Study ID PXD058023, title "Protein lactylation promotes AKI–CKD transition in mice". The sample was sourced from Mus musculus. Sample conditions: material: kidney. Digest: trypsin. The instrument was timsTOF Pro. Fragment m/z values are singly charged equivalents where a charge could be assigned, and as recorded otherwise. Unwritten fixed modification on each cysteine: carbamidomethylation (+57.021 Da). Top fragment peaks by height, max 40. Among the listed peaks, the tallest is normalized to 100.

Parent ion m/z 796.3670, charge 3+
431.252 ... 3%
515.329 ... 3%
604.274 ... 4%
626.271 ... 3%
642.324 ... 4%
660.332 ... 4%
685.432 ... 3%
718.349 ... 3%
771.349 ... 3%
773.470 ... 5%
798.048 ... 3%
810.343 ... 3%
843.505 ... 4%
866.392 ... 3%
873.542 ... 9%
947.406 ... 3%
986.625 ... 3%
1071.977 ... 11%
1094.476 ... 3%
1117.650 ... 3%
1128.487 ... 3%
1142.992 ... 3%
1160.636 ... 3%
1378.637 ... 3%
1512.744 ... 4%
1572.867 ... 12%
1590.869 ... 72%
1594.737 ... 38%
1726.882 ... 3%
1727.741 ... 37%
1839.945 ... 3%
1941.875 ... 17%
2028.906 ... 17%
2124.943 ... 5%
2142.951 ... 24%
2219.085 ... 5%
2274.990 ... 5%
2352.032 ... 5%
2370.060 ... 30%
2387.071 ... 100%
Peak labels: 810.343 [y7+] | 947.406 [y8+ +H] | 1094.476 [y9+ +F] | 1378.637 [y12+ +QGV] | 771.349 [y13++ +Y] | 1727.741 [y15+ +GE] | 1941.875 [y16+ +K(+86.04)] | 2028.906 [y17+ +S] | 2142.951 [y18+ +N] | 1071.977 [y18++] | 660.332 [b5+] | 2124.943 [y18-H2O+] | 1128.487 [y19-H2O++] | 642.324 [b5-H2O+] | 2387.071 [precursor+]
Shortlist:
  LMNSK(+86.04)GEYQGVFHCAMETAK - 0.40
Observed mass: 2386.079 Da